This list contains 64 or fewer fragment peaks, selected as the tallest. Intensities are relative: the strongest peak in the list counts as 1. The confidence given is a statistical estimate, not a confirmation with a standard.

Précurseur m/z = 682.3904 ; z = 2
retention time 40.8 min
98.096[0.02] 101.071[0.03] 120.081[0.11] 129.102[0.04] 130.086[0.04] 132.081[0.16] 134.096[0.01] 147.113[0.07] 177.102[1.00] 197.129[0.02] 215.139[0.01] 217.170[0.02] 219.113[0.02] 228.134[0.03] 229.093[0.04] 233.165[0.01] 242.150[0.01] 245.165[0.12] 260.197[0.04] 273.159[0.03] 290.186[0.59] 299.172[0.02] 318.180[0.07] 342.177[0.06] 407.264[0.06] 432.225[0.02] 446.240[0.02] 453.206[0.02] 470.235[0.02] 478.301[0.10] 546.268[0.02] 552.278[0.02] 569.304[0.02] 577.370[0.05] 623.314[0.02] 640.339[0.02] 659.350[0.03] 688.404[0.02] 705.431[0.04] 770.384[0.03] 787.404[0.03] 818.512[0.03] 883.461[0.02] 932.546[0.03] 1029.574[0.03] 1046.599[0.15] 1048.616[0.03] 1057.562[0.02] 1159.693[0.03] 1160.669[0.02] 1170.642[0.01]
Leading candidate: [+57.0215]-FINNLQVAFLK [very low]; else [+57.0215]-FINNLQVAFIK [very low]; else [+57.0215]-FINNIQVAFLK [very low]
Fragment matches, taking the likeliest candidate: 147.113 -> y(1); 260.197 -> y(2); 407.264 -> y(3); 478.301 -> y(4); 577.370 -> y(5); 705.431 -> y(6); 818.512 -> y(7); 932.546 -> y(8); 1046.599 -> y(9); 1159.693 -> y(10); 318.180 -> b(2); 432.225 -> b(3); 546.268 -> b(4); 659.350 -> b(5); 787.404 -> b(6); 129.102 -> y(1)-H2O; 130.086 -> y(1)-NH3; 688.404 -> y(6)-NH3; 1029.574 -> y(9)-NH3; 770.384 -> b(6)-NH3; 177.102 -> a(1); 290.186 -> a(2); 219.113 -> int(AF); 228.134 -> int(IN); 229.093 -> int(NN); 242.150 -> int(LQ); 299.172 -> int(QVA); 342.177 -> int(INN); 446.240 -> int(QVAF); 470.235 -> int(NNLQ); 101.071 -> imm(Q); 120.081 -> imm(F)

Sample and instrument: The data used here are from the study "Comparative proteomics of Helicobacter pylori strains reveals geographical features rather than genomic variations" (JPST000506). Protease: trypsin.